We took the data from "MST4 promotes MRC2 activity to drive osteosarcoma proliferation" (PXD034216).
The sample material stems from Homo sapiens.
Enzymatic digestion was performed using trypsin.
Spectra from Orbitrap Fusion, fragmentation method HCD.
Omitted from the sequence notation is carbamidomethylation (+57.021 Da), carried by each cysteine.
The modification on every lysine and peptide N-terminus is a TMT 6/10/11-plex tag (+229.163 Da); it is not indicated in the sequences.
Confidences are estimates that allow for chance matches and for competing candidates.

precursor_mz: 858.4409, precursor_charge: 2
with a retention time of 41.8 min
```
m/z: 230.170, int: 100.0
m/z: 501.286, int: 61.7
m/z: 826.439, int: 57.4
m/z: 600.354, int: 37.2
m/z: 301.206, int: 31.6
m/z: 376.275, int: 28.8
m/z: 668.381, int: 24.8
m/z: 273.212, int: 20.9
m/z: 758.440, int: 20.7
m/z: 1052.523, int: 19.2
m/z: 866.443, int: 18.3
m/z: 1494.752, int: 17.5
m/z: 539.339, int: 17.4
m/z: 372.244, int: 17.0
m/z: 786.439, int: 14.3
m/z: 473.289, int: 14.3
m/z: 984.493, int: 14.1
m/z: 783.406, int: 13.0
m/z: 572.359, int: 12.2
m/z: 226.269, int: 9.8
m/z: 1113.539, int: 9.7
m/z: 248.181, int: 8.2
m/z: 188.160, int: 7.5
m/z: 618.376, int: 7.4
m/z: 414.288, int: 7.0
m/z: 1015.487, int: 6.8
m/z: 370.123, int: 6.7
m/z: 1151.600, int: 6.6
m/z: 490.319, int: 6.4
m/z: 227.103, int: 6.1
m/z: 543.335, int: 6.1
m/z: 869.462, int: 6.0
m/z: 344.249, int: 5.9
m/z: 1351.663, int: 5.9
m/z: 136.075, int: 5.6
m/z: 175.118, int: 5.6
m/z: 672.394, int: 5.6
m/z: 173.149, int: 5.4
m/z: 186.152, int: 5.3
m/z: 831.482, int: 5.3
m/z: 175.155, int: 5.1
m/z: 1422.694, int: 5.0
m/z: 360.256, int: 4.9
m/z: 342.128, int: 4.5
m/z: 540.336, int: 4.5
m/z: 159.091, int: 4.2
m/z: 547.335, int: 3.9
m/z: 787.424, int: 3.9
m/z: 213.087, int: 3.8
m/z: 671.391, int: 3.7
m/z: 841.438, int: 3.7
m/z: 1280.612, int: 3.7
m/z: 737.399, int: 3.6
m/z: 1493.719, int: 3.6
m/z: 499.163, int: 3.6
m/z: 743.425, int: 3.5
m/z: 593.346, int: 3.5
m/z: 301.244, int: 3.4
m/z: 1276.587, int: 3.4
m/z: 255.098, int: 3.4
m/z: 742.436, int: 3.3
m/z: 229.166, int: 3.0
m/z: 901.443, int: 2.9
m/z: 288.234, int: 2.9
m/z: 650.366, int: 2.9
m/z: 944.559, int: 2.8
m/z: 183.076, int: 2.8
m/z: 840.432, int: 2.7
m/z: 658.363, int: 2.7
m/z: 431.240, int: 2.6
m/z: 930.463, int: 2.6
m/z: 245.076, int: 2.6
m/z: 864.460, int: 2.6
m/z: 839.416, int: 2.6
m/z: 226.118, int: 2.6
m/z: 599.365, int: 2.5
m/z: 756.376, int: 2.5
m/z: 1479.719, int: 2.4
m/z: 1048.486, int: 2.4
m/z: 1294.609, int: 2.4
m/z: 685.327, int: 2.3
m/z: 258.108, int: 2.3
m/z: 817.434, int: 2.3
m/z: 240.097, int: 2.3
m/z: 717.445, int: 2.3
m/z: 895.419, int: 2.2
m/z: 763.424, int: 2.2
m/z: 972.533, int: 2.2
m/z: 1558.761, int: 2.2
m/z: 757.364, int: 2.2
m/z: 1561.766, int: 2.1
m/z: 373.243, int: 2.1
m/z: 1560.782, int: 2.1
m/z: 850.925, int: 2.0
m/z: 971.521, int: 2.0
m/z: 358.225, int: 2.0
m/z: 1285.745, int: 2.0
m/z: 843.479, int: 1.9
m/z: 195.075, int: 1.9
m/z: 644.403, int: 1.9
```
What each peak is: Y immonium (136.08); W immonium (159.09); tag ion (230.17); a1+ (273.21); b1+ (301.21); a2+ (344.25); b2+ (372.24); y1+ (376.28); a3+ (473.29); b3+ (501.29); y2+ (539.34); a4+ (572.36); b4+ (600.35); y3-H2O+ (650.37); y3+ (668.38); a5+ (758.44); y4+ (783.41); b5+ (786.44); prec-CH4SO++ (826.44); y5-CH4SO+ (866.44); b7-CH4SO+ (984.49); b7+ (1048.49); y6-CH4SO+ (1052.52); b8-CH4SO+ (1113.54); y9-CH4SO+ (1351.66)
Leading candidate: AAEVWM[Oxidation]DEYK
Certainty: 99%
Other contenders: none
Formula: C72[13C]8H120N14[15N]2O23S | Calculated mass: 1714.8642 Da | Matched intensity: 65%